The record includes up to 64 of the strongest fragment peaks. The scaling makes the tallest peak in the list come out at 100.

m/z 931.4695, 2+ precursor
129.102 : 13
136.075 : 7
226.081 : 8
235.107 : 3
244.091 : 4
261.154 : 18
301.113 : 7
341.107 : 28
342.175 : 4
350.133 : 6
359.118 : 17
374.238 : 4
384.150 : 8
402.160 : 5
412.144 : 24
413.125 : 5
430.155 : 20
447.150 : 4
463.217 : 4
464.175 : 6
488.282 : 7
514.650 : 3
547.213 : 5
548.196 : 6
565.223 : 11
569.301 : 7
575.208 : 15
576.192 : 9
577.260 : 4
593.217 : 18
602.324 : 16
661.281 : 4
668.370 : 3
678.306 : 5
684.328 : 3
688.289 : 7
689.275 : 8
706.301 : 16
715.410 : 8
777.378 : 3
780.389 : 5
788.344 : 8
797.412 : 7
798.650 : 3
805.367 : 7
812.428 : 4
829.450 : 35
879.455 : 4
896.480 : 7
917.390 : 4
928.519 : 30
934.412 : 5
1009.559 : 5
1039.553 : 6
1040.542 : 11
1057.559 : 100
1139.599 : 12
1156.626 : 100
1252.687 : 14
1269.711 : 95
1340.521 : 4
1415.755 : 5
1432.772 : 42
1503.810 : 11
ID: ENDAYLVEVNLNNIKN - very strong
Mods: none
Elemental formula: C80H128N22O29
Calculated monoisotopic mass: 1860.9218 Da
Precursor mass error: +1.4 ppm
Explained intensity: 89%
Bonds covered: 13 of 15
Protein: Tropomodulin 3 (TMOD3, A0AAA9RRS3)
Taxon: Bos taurus
Measured neutral mass: 1860.924 Da
Order not shown by the fragments: E1-N2, K15-N16
Identified fragments: 136.075: Y immonium, 226.081: b2-18, 235.107: int AY, 244.091: b2, 261.154: y2, 301.113: int NDA, 341.107: b3-18, 342.175: int NLN, 350.133: int DAY, 359.118: b3, 374.238: y3, 402.160: a4, 412.144: b4-18, 413.125: b4-17, 430.155: b4, 463.217: int DAYL, 464.175: int NDAY, 488.282: y4, 565.223: a5, 575.208: b5-18, 576.192: b5-17, 593.217: b5, 602.324: y5, 678.306: a6, 688.289: b6-18, 689.275: b6-17, 706.301: b6, 715.410: y6, 777.378: a7, 788.344: b7-17, 805.367: b7, 812.428: y7-17, 829.450: y7, 917.390: b8-17, 928.519: y8, 934.412: b8, 1039.553: y9-18, 1040.542: y9-17, 1057.559: y9, 1139.599: y10-17, 1156.626: y10, 1252.687: y11-17, 1269.711: y11, 1415.755: y12-17, 1432.772: y12, 1503.810: y13

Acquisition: The sample was taken from Bos taurus. The spectra come from peptides that were not subjected to protease digestion.